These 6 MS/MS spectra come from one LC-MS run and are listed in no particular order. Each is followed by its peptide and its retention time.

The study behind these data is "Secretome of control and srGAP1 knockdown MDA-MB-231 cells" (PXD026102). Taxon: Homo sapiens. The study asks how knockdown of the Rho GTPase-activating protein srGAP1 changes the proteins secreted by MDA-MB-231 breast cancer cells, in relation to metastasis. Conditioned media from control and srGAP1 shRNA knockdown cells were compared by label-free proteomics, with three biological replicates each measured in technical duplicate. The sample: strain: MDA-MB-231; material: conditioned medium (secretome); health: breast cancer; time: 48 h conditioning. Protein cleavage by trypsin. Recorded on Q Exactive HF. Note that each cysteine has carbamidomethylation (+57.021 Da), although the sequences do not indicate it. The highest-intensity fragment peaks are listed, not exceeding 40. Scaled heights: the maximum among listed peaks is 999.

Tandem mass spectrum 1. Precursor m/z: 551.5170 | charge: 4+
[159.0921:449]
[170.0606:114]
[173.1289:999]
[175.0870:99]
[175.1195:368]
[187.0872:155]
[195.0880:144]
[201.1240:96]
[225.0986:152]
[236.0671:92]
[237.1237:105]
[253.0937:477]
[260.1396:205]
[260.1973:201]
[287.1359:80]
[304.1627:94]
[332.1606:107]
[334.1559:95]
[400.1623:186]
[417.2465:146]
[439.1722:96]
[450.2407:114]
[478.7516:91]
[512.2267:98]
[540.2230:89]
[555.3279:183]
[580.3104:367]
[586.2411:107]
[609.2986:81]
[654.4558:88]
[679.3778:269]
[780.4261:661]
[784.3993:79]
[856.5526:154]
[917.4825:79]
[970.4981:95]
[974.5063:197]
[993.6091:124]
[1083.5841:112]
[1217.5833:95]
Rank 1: TWDHFWLNEGHTVYLER [firm]
Explained peaks:
[159.0921:449] = imm W
[170.0606:114] = unassigned
[173.1289:999] = TV-CO internal
[175.0870:99] = unassigned
[175.1195:368] = y1
[187.0872:155] = unassigned
[195.0880:144] = GH internal
[201.1240:96] = TV internal
[225.0986:152] = DH-CO internal
[236.0671:92] = unassigned
[237.1237:105] = unassigned
[253.0937:477] = DH internal
[260.1396:205] = a2
[260.1973:201] = unassigned
[287.1359:80] = y2-NH3
[304.1627:94] = y2
[332.1606:107] = unassigned
[334.1559:95] = FW internal
[400.1623:186] = DHF internal
[417.2465:146] = y3
[439.1722:96] = WDH internal
[450.2407:114] = y7-H2O^2+
[478.7516:91] = y8-H2O^2+
[512.2267:98] = a4
[540.2230:89] = b4
[555.3279:183] = unassigned
[580.3104:367] = y4
[586.2411:107] = WDHF internal
[609.2986:81] = y10^2+
[654.4558:88] = unassigned
[679.3778:269] = y5
[780.4261:661] = y6
[784.3993:79] = unassigned
[856.5526:154] = unassigned
[917.4825:79] = y7
[970.4981:95] = unassigned
[974.5063:197] = y8
[993.6091:124] = unassigned
[1083.5841:112] = unassigned
[1217.5833:95] = y10
RT: 55.6 min

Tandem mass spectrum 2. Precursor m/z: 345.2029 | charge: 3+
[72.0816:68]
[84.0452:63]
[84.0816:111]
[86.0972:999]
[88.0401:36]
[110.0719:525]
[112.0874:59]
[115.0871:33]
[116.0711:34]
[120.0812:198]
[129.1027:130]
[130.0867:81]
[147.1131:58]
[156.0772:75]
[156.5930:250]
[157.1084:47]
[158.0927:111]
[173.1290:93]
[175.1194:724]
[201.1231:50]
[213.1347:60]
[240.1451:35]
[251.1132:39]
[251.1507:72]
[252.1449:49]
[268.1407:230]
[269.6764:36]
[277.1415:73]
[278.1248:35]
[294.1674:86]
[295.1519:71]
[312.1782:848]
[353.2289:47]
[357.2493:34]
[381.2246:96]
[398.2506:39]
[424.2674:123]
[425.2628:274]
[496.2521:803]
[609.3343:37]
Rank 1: (-17.03)-QRIDLLHR [firm]
Explained peaks:
[72.0816:68] = unassigned
[84.0452:63] = a1
[84.0816:111] = unassigned
[86.0972:999] = imm L/I
[88.0401:36] = imm D
[110.0719:525] = imm H
[112.0874:59] = imm R-NH3
[115.0871:33] = unassigned
[116.0711:34] = unassigned
[120.0812:198] = unassigned
[129.1027:130] = unassigned
[130.0867:81] = unassigned
[147.1131:58] = unassigned
[156.0772:75] = unassigned
[156.5930:250] = y2^2+
[157.1084:47] = y1-H2O
[158.0927:111] = y1-NH3
[173.1290:93] = unassigned
[175.1194:724] = y1
[201.1231:50] = unassigned
[213.1347:60] = y3^2+
[240.1451:35] = a2
[251.1132:39] = b2-NH3
[251.1507:72] = LH internal
[252.1449:49] = unassigned
[268.1407:230] = b2
[269.6764:36] = y4^2+
[277.1415:73] = unassigned
[278.1248:35] = unassigned
[294.1674:86] = y2-H2O
[295.1519:71] = y2-NH3
[312.1782:848] = y2
[353.2289:47] = a3
[357.2493:34] = unassigned
[381.2246:96] = b3
[398.2506:39] = unassigned
[424.2674:123] = unassigned
[425.2628:274] = y3
[496.2521:803] = b4
[609.3343:37] = b5
RT: 37.9 min

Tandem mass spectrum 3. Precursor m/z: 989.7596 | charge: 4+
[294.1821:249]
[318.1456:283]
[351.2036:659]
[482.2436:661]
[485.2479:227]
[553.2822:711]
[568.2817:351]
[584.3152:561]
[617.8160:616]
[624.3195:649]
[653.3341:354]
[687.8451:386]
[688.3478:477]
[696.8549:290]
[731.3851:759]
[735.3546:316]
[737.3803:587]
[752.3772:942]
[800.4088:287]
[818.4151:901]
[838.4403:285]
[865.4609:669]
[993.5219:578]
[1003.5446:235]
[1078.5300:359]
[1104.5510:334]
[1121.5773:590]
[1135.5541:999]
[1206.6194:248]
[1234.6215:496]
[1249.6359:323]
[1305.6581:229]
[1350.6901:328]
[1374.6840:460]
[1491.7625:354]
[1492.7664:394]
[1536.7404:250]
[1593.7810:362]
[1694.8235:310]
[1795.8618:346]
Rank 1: DRNVVFSPYGVASVLAMLQLTTGGETQQQIQAAMGFK [firm]
Explained peaks:
[294.1821:249] = y2
[318.1456:283] = PYG internal
[351.2036:659] = y3
[482.2436:661] = y4
[485.2479:227] = b4
[553.2822:711] = y5
[568.2817:351] = b10^2+
[584.3152:561] = b5
[617.8160:616] = b11^2+
[624.3195:649] = y6
[653.3341:354] = b12^2+
[687.8451:386] = b13-H2O^2+
[688.3478:477] = b13-H2O^2+ M+1
[696.8549:290] = b13^2+
[731.3851:759] = b6
[735.3546:316] = y7-NH3
[737.3803:587] = b14-H2O^2+
[752.3772:942] = y7
[800.4088:287] = b7-H2O
[818.4151:901] = b7
[838.4403:285] = b16^2+
[865.4609:669] = y8
[993.5219:578] = y9
[1003.5446:235] = unassigned
[1078.5300:359] = b9
[1104.5510:334] = y10-NH3
[1121.5773:590] = y10
[1135.5541:999] = b10
[1206.6194:248] = unassigned
[1234.6215:496] = b11
[1249.6359:323] = y11
[1305.6581:229] = b12
[1350.6901:328] = y12
[1374.6840:460] = b13-H2O
[1491.7625:354] = b14
[1492.7664:394] = b14 M+1
[1536.7404:250] = y14
[1593.7810:362] = y15
[1694.8235:310] = y16
[1795.8618:346] = y17
RT: 94.1 min

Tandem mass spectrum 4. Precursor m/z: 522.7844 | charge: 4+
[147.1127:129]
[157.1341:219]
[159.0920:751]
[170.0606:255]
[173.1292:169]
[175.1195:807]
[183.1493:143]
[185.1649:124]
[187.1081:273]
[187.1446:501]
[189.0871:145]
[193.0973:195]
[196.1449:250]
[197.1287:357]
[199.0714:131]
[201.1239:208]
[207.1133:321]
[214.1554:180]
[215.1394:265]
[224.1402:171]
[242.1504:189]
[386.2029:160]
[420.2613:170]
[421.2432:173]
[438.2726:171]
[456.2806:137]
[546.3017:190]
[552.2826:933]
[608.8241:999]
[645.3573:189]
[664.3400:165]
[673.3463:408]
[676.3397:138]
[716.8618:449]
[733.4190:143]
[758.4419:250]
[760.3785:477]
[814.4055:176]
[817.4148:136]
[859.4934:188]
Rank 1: QLLTLSSELSQARDENKR [firm]
Explained peaks:
[147.1127:129] = unassigned
[157.1341:219] = unassigned
[159.0920:751] = unassigned
[170.0606:255] = unassigned
[173.1292:169] = LS-CO internal
[175.1195:807] = y1
[183.1493:143] = unassigned
[185.1649:124] = unassigned
[187.1081:273] = unassigned
[187.1446:501] = LT-CO internal
[189.0871:145] = unassigned
[193.0973:195] = unassigned
[196.1449:250] = unassigned
[197.1287:357] = LT-H2O internal
[199.0714:131] = unassigned
[201.1239:208] = LS internal
[207.1133:321] = unassigned
[214.1554:180] = a2
[215.1394:265] = LT internal
[224.1402:171] = b2-H2O
[242.1504:189] = b2
[386.2029:160] = unassigned
[420.2613:170] = unassigned
[421.2432:173] = unassigned
[438.2726:171] = b4-H2O
[456.2806:137] = b4
[546.3017:190] = y4
[552.2826:933] = y9^2+
[608.8241:999] = y10^2+
[645.3573:189] = unassigned
[664.3400:165] = y11-H2O^2+
[673.3463:408] = y11^2+
[676.3397:138] = unassigned
[716.8618:449] = y12^2+
[733.4190:143] = unassigned
[758.4419:250] = unassigned
[760.3785:477] = y13^2+
[814.4055:176] = unassigned
[817.4148:136] = unassigned
[859.4934:188] = unassigned
RT: 43.7 min

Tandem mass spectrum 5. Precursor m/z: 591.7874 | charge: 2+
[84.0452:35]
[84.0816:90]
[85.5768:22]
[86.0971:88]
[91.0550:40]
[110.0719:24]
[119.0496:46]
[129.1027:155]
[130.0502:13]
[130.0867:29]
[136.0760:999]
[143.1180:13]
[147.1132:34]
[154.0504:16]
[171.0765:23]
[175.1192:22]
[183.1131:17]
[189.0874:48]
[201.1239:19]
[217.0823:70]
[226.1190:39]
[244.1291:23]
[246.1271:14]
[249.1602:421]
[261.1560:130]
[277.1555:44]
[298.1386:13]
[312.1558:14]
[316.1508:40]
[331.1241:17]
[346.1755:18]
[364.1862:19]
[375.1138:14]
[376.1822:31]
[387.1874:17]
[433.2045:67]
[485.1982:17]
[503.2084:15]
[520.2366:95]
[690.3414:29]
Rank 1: YLSEVASGDNK [firm]
Explained peaks:
[84.0452:35] = imm E-H2O
[84.0816:90] = imm K-NH3
[85.5768:22] = unassigned
[86.0971:88] = imm L/I
[91.0550:40] = unassigned
[110.0719:24] = unassigned
[119.0496:46] = unassigned
[129.1027:155] = y1-H2O
[130.0502:13] = unassigned
[130.0867:29] = y1-NH3
[136.0760:999] = imm Y
[143.1180:13] = unassigned
[147.1132:34] = y1
[154.0504:16] = unassigned
[171.0765:23] = unassigned
[175.1192:22] = unassigned
[183.1131:17] = LS-H2O internal
[189.0874:48] = SE-CO internal
[201.1239:19] = LS internal
[217.0823:70] = SE internal
[226.1190:39] = unassigned
[244.1291:23] = y2-NH3
[246.1271:14] = unassigned
[249.1602:421] = a2
[261.1560:130] = y2
[277.1555:44] = b2
[298.1386:13] = SEV-H2O internal
[312.1558:14] = unassigned
[316.1508:40] = SEV internal
[331.1241:17] = ASGD internal
[346.1755:18] = b3-H2O
[364.1862:19] = b3
[375.1138:14] = unassigned
[376.1822:31] = y3
[387.1874:17] = SEVA internal
[433.2045:67] = y4
[485.1982:17] = unassigned
[503.2084:15] = y5-NH3
[520.2366:95] = y5
[690.3414:29] = y7
RT: 24.4 min

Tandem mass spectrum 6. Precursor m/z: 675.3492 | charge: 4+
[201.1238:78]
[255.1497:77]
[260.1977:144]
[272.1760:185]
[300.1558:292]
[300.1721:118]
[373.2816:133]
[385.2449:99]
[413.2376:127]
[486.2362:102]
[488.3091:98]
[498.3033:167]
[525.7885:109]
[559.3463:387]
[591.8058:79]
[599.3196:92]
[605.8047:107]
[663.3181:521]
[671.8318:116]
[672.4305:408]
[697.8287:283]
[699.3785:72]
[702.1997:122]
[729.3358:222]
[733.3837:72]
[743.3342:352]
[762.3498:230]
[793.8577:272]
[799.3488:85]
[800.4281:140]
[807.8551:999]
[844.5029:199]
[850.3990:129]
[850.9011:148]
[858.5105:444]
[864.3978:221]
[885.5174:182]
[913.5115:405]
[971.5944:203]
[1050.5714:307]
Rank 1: LRLDSNTLHCDCEILWLADLLK [firm]
Explained peaks:
[201.1238:78] = unassigned
[255.1497:77] = unassigned
[260.1977:144] = y2
[272.1760:185] = LW-CO internal
[300.1558:292] = LAD internal
[300.1721:118] = LW internal
[373.2816:133] = y3
[385.2449:99] = unassigned
[413.2376:127] = LADL internal
[486.2362:102] = WLAD internal
[488.3091:98] = y4
[498.3033:167] = b4
[525.7885:109] = b9^2+
[559.3463:387] = y5
[591.8058:79] = unassigned
[599.3196:92] = unassigned
[605.8047:107] = b10^2+
[663.3181:521] = b11^2+
[671.8318:116] = unassigned
[672.4305:408] = y6
[697.8287:283] = unassigned
[699.3785:72] = b6
[702.1997:122] = unassigned
[729.3358:222] = unassigned
[733.3837:72] = unassigned
[743.3342:352] = b12^2+
[762.3498:230] = unassigned
[793.8577:272] = unassigned
[799.3488:85] = b13-NH3^2+
[800.4281:140] = b7
[807.8551:999] = b13^2+
[844.5029:199] = unassigned
[850.3990:129] = unassigned
[850.9011:148] = unassigned
[858.5105:444] = y7
[864.3978:221] = b14^2+
[885.5174:182] = a8
[913.5115:405] = b8
[971.5944:203] = y8
[1050.5714:307] = b9
RT: 76.7 min